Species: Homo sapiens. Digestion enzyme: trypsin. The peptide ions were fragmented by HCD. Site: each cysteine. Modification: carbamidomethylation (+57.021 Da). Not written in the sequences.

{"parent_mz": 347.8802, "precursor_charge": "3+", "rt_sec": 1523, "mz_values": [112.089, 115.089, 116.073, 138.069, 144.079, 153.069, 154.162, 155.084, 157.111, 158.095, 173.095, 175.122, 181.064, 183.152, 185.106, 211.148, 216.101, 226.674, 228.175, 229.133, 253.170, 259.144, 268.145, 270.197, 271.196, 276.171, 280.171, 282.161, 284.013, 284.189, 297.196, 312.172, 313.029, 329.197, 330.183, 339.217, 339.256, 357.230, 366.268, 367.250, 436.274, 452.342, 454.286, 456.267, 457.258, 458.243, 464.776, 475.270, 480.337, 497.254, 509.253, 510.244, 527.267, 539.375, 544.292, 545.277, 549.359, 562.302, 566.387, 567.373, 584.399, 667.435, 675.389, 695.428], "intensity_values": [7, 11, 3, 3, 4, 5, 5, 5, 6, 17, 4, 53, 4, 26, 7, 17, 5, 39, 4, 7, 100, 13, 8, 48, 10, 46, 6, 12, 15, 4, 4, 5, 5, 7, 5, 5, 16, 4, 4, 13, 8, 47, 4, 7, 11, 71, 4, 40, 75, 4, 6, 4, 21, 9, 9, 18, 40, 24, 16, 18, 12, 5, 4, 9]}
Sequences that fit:
* IRPLSQATR 0.99
Elemental formula: C44H80N16O13
Mass error: +9.3 ppm
Intensity explained: 78%
Backbone bonds with an ion: 8 of 8
Protein: Coiled-coil domain-containing protein R3HCC1L (R3HCC1L, Q7Z5L2)
Organism: Homo sapiens
Observed mass: 1040.619 Da
Order taken from the database: none
Peaks accounted for:
  175.122 y(1)
  276.171 y(2)
  475.270 y(4)
  562.302 y(5)
  675.389 y(6)
  464.776 y(8)(2+)
  270.197 b(2)
  367.250 b(3)
  480.337 b(4)
  567.373 b(5)
  284.189 b(5)(2+)
  695.428 b(6)
  157.111 y(1)-H2O
  158.095 y(1)-NH3
  259.144 y(2)-NH3
  329.197 y(3)-H2O
  330.183 y(3)-NH3
  457.258 y(4)-H2O
  458.243 y(4)-NH3
  229.133 y(4)-H2O(2+)
  544.292 y(5)-H2O
  545.277 y(5)-NH3
  456.267 y(8)-NH3(2+)
  253.170 b(2)-NH3
  549.359 b(5)-H2O
  339.217 b(6)-H2O(2+)
  339.256 a(3)
  452.342 a(4)
  539.375 a(5)
  667.435 a(6)
  155.084 int. AT-H2O
  173.095 int. AT
  183.152 int. PL-CO
  211.148 int. PL
  216.101 int. SQ
  454.286 int. RPLS
  112.089 Imm-R-NH3